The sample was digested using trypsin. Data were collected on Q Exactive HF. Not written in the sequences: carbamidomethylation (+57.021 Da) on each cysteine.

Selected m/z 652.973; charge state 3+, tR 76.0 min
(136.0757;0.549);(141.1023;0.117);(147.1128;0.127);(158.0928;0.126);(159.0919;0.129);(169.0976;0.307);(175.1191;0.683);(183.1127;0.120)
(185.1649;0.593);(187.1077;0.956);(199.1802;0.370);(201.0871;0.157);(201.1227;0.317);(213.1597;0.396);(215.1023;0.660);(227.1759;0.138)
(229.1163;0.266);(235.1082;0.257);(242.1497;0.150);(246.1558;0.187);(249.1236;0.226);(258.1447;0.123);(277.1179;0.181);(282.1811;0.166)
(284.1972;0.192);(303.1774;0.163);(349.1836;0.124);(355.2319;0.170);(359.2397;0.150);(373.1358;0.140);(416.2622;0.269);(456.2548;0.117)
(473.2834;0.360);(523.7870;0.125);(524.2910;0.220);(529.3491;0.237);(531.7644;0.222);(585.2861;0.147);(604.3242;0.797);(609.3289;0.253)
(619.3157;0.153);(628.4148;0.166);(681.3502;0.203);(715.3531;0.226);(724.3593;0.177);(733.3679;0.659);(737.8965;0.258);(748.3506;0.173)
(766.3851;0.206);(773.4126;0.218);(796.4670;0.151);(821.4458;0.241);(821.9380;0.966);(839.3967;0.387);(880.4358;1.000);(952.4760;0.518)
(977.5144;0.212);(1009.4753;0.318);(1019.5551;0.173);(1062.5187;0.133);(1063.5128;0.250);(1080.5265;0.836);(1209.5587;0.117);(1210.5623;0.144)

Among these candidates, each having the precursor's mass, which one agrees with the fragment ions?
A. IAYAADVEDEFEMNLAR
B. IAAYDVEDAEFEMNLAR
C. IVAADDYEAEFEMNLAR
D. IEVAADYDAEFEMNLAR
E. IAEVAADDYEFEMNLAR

IVAADDYEAEFEMNLAR, listed as C. Per candidate, the matched b and y ions number 8 for A, 9 for B, 14 for C, 9 for D and 8 for E.

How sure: 99%
Ions assigned: y7 = 880.4358, y5 = 604.3242, y1 = 175.1191, y6 = 733.3679, a2 = 185.1649, Imm-Y = 136.0757, b2 = 213.1597, y4 = 473.2834, y8 = 1009.4753, int EF-CO = 249.1236, y6-H2O = 715.3531, b3 = 284.1972, y2 = 246.1558, int EF = 277.1179, b7 = 748.3506, b4 = 355.2319, int EA = 201.0871, y3 = 359.2397, int VAA = 242.1497, b6 = 585.2861, y10 M+1 = 1210.5623, int AADD = 373.1358, y1-NH3 = 158.0928, y10 = 1209.5587, y4-NH3 = 456.2548
Looks chimeric with: IIQLDDFISSR [z=2] - b2 = 227.1759, y3 = 349.1836, y6 = 724.3593, y8 = 952.4760, y9 = 1080.5265